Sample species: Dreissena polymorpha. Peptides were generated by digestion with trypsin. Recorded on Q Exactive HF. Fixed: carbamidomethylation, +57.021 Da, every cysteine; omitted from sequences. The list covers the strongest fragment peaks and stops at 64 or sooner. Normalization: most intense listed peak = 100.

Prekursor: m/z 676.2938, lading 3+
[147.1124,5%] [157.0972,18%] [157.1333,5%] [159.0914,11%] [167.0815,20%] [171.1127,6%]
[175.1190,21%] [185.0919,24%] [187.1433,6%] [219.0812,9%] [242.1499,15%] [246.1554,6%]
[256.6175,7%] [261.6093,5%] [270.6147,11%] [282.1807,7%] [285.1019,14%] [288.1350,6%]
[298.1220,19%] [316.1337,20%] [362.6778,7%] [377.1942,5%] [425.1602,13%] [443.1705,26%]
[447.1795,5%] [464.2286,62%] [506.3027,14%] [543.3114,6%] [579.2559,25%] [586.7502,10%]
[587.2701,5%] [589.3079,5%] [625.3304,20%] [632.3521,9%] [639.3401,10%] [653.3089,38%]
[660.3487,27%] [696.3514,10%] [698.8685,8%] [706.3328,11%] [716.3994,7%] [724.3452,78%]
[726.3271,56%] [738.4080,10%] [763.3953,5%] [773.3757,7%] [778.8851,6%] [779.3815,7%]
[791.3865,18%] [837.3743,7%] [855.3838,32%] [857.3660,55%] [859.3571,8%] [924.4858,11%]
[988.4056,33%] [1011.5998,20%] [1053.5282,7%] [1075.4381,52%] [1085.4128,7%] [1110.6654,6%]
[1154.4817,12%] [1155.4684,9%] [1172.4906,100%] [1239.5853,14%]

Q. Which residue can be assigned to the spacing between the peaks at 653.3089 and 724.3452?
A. Between the peaks lies a gap of 71.0363, matching alanine (A), for which the residue mass is 71.0371.

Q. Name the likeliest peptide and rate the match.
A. HM(ox)ASPLAMPSMMFDSMAR
Reliability: high

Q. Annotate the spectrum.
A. y1 at 175.1190; y2 at 246.1554; y3 at 377.1942; y4 at 464.2286; y5 at 579.2559; y6 at 726.3271; y7 at 857.3660; y8 at 988.4056; y9 at 1075.4381; y10 at 1172.4906; y10²⁺ at 586.7502; b2 at 285.1019; b4 at 443.1705; b5²⁺ at 270.6147; b6 at 653.3089; b7 at 724.3452; b7²⁺ at 362.6778; b8 at 855.3838; y10-H2O at 1154.4817; y10-NH3 at 1155.4684; b4-H2O at 425.1602; b5-H2O²⁺ at 261.6093; b6-CH4SO at 589.3079; b7-CH4SO at 660.3487; b7-H2O at 706.3328; b8-CH4SO at 791.3865; b8-H2O at 837.3743; a7 at 696.3514; internal SP-CO at 157.0972; internal SP-H2O at 167.0815; internal SP at 185.0919; internal M(ox)A at 219.0812; internal PLA at 282.1807; internal MPS-H2O at 298.1220; internal MPS at 316.1337

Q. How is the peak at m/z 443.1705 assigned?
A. At m/z 443.1705 the ion is b4, which denotes the first 4 residues (HMAS), charge 1+.

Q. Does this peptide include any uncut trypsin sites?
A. No missed cleavages.

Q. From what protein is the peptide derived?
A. Uncharacterized protein (DPMN_117771, A0A9D4JPL9), residues 630 to 647.

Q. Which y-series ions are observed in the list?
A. y1, y2, y3, y4, y5, y6, y7, y8, y9 and y10.